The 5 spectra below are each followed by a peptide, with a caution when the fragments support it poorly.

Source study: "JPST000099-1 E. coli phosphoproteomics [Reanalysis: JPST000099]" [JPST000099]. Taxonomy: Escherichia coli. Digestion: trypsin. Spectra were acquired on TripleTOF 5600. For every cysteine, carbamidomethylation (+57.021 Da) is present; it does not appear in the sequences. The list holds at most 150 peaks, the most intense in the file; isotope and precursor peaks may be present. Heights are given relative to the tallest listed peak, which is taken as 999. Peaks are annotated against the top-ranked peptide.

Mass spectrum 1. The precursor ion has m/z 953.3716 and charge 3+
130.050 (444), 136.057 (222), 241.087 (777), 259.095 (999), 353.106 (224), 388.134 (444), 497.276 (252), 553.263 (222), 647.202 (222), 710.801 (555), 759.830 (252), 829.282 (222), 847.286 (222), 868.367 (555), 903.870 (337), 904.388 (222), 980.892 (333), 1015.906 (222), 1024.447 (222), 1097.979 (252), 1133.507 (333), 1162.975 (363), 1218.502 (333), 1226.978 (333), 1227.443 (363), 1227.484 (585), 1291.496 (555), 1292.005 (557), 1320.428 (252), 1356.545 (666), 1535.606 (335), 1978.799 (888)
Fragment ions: 1133.507: b9+, 710.801: b12++ +TAD, 1535.606: b13+ +D, 868.367: b15++ +AE, 903.870: b16++ +A, 1978.799: b18+ +GD, 1226.978: b22++, 1291.496: b23++ +E, 130.050: y1-H2O+, 259.095: y2-H2O+, 388.134: y3-H2O+, 1356.545: y24-NH3++, 980.892: b18-H2O++, 1227.484: b22++ M+1, 1292.005: b23++ M+1
Best hit: ERRDDFANETADDAEAGDSEEEEEE [90%]
Formula: C111H164N32O57 | Intensity explained: 62%

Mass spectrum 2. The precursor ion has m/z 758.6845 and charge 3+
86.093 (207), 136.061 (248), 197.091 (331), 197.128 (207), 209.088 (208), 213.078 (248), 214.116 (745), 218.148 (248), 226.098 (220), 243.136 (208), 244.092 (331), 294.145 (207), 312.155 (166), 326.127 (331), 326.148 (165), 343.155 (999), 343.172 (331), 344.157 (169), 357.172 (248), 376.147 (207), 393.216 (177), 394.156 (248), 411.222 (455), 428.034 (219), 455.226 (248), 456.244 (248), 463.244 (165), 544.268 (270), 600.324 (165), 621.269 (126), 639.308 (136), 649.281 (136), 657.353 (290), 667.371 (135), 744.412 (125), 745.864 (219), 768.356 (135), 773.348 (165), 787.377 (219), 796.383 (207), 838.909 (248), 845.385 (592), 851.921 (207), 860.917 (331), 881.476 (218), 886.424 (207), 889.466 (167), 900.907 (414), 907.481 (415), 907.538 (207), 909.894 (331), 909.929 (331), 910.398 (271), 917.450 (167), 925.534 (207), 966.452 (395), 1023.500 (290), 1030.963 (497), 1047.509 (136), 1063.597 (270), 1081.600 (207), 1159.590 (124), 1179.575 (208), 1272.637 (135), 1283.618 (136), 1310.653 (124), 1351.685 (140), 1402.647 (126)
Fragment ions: 218.148: y2+ +AK, 886.424: y7+, 1179.575: y10+ +GVH, 845.385: y14++, 909.894: y15++ +E, 966.452: y16++ +I, 1030.963: y17++ +E, 214.116: b2+ +VN, 343.155: b3+ +E, 456.244: b4+ +I, 463.244: y8-H3PO4++, 1081.600: y10-H3PO4+, 745.864: y13-H3PO4++, 796.383: y14-H3PO4++, 860.917: y15-H3PO4++, 900.907: y15-H2O++, 917.450: y16-H3PO4++, 197.091: b2-NH3+, 344.157: b3+ M+1, 910.398: y15++ M+1
Best hit: VNEIETYMDGVHLICT(+79.97)TAK [60%]; or VNEIETYMDGVHLICTT(+79.97)AK [35%]
Positional isomers that this scan does not fully resolve.

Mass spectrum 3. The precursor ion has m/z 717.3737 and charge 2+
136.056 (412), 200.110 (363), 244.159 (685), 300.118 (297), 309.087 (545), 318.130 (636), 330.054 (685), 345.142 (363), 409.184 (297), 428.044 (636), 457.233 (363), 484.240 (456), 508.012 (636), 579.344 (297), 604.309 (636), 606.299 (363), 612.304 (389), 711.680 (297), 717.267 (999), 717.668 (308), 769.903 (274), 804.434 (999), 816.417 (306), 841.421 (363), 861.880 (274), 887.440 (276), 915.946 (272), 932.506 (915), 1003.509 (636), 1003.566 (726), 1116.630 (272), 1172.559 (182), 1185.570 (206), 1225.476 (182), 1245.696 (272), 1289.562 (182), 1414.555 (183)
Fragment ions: 604.309: y5+, 804.434: y7+ +SL, 1003.509: y9+ +AQ, 318.130: b3+ +TSE, 300.118: b3-H2O+, 484.240: b5-H2O+, 612.304: b6-H2O+, 1172.559: b11-H2O+
Best hit: TSELAQSLSSWPK [90%]
Formula: C63H100N16O22 | Intensity explained: 26%

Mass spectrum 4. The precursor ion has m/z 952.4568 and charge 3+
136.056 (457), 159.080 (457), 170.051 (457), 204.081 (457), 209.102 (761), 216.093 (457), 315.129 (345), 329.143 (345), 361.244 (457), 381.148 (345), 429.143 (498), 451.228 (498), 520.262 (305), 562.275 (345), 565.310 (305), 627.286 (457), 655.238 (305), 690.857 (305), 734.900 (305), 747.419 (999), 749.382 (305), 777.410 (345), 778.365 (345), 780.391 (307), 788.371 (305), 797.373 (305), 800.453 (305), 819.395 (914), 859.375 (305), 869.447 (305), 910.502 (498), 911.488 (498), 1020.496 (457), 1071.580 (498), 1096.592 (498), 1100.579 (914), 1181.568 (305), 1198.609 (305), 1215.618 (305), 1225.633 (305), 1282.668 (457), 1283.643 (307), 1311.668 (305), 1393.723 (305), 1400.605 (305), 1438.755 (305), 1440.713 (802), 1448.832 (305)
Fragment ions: 361.244: y3+ +ITK, 747.419: y7+, 910.502: y8+ +Y, 520.262: y9++ +E, 329.143: b4+, 797.373: b8+, 778.365: b15-H2O++, 315.129: int AGEG
Best hit: AAGEKPENGVFWESAGEGEYTVADITK [90%]
Formula: C126H187N31O45 | Intensity explained: 18%

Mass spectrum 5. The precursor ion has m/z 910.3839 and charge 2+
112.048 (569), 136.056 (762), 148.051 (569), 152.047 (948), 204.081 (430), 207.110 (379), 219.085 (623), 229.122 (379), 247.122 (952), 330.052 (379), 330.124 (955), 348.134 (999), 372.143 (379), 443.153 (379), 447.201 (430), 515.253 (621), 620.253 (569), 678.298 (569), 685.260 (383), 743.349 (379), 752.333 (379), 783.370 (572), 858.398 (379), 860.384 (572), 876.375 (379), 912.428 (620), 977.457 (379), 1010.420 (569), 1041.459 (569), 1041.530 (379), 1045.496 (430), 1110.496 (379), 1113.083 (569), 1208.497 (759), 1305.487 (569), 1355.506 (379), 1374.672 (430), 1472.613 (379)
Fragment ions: 348.134: y3+ +EAE, 447.201: y4+ +V, 1010.420: y9+, 1305.487: y11+ +S(+79.97)Q, 515.253: b5+, 1472.613: b13+, 330.124: y3-H2O+, 783.370: b8-H3PO4+, 1041.459: b10-H3PO4+, 1355.506: b12-H2O+
Best hit: SQDLAS(+79.97)QAEESFVEAE [75%]; or S(+79.97)QDLASQAEESFVEAE [5%]; or SQDLASQAEES(+79.97)FVEAE [5%]
Positional isomers that this scan does not fully resolve.